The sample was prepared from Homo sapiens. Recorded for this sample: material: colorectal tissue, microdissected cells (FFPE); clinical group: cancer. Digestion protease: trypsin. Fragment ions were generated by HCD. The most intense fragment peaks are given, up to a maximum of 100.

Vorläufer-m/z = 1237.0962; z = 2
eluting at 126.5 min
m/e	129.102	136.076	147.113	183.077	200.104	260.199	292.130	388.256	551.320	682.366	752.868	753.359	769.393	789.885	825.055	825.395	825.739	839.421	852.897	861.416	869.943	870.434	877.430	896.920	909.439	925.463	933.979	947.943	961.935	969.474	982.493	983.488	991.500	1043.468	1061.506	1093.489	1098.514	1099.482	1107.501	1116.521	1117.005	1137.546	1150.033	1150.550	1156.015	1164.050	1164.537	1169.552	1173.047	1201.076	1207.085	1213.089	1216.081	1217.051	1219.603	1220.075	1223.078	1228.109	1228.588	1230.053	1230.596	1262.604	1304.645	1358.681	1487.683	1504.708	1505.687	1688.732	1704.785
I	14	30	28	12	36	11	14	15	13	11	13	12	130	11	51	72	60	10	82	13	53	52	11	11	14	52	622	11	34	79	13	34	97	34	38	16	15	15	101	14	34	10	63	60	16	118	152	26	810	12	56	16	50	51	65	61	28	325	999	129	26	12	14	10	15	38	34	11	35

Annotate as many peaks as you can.
129.102 is y1-H2O | 136.076 is Imm-Y | 147.113 is y1 | 183.077 is b2-NH3 | 200.104 is b2 | 260.199 is y2 | 292.130 is int. QY | 388.256 is y3 | 551.320 is y4 | 682.366 is y5 | 752.868 is b13^2+ | 769.393 is y6 | 852.897 is b15^2+ | 877.430 is y15^2+ | 925.463 is y16-NH3^2+ | 933.979 is y16^2+ | 961.935 is b17^2+ | 969.474 is y8 | 982.493 is y17-H2O^2+ | 991.500 is y17^2+ | 1043.468 is b18^2+ | 1061.506 is b9 | 1098.514 is y9 | 1107.501 is b19^2+ | 1137.546 is y19^2+ | 1164.050 is b20^2+ | 1169.552 is y10 | 1228.109 is parent-H2O^2+ | 1228.588 is parent-NH3^2+ | 1304.645 is b11 | 1487.683 is b13-NH3 | 1504.708 is b13 | 1704.785 is b15

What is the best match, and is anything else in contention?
{"AQYEDIANRSRAEAESMYQIK": "99%"}

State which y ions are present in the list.
y1, y2, y3, y4, y5, y6, y8, y9, y10, y15, y16, y17 and y19.

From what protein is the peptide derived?
Keratin, type II cytoskeletal 8 (KRT8, P05787), residues 265 to 285.

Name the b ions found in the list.
b2, b9, b11, b13, b15, b17, b18, b19 and b20.